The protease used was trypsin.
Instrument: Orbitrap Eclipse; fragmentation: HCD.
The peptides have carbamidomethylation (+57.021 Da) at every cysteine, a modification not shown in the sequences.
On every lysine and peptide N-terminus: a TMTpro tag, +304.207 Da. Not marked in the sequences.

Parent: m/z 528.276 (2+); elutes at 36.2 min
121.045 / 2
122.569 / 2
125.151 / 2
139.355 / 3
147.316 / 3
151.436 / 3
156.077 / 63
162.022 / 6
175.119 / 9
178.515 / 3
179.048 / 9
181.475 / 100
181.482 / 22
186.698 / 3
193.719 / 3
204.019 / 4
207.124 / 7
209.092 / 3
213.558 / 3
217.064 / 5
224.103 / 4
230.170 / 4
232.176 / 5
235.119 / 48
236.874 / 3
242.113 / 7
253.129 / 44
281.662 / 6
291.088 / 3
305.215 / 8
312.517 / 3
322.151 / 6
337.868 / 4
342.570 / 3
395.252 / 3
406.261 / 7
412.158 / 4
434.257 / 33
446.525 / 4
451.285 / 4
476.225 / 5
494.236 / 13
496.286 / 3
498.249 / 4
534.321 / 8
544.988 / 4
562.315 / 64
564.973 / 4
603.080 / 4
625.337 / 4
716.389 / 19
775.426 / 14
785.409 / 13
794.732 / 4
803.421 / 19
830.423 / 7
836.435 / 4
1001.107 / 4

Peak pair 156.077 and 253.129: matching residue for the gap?
Gap: 97.052 | Match: proline (P) | Residue mass: 97.053

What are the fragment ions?
156.077 -> y1, 253.129 -> y2, 494.236 -> y5, 434.257 -> b1, 562.315 -> b2, 716.389 -> b4, 803.421 -> b5, 235.119 -> y2-H2O, 322.151 -> y3-H2O, 476.225 -> y5-H2O, 785.409 -> b5-H2O, 406.261 -> a1, 534.321 -> a2, 775.426 -> a5, 224.103 -> PGS-H2O internal, 242.113 -> PGS internal, 305.215 -> intact tag

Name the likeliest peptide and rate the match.
EQPGSPH
Confidence: 0.98

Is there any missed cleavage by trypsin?
No.

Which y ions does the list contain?
y1, y2 and y5.

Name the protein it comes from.
Protein piccolo (Pclo, Q9QYX7, Mus musculus), residues 2284 to 2290.

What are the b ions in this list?
b1, b2, b4 and b5.